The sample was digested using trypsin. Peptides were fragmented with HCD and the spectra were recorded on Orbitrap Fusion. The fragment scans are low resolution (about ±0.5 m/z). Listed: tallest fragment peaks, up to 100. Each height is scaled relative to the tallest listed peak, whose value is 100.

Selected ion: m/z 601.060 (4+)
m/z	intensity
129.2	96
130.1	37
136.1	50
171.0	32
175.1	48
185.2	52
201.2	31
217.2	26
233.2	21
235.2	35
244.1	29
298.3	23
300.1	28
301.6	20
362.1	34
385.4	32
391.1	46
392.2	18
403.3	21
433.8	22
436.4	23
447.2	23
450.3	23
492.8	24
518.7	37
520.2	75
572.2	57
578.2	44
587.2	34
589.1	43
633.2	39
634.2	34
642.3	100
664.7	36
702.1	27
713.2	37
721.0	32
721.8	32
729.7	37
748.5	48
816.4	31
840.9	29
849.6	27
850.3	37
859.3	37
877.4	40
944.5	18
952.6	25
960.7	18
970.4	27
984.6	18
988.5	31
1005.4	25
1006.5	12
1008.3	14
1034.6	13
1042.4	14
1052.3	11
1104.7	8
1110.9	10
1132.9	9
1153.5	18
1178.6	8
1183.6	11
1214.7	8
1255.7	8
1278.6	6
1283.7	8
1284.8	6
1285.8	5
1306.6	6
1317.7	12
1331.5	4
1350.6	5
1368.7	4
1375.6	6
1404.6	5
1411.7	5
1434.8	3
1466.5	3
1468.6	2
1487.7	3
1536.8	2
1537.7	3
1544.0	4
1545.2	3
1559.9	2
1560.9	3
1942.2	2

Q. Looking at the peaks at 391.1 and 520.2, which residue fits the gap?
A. The residue matching the gap of 129.1 is glutamate (E), residue mass 129.0.

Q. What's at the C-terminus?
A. Arginine, written R.

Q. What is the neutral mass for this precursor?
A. Multiplying (m/z − 1.00728) by 4 gives a neutral mass of 2400.211 Da.

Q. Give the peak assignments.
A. 642.3 [b11^2], 520.2 [y4], 175.1 [y1], 748.5 [y6], 391.1 [y3], 578.2 [b10^2], 877.4 [y7], 633.2 [y5], 721.0 [y18^3], 385.4 [b6^2], 1005.4 [y8], 492.8 [b8^2], 984.6 [b8], 1006.5 [y8 M+1], 1283.7 [b11], 1255.7 [a11], 1284.8 [b11 M+1]

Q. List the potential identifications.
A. KIRELESQIGELQEDLESER (very strong, 99%)

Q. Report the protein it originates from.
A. Myosin-9 (myh9.L, O93522), residues 1105 to 1124 (shared; other genes: 2).

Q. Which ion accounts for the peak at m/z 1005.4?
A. It is y8 at m/z 1005.4: the last 8 residues (QEDLESER), charge 1+.

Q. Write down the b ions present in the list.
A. b6, b8, b10 and b11.

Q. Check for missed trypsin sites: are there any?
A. 2 left uncut: after K1 and R3.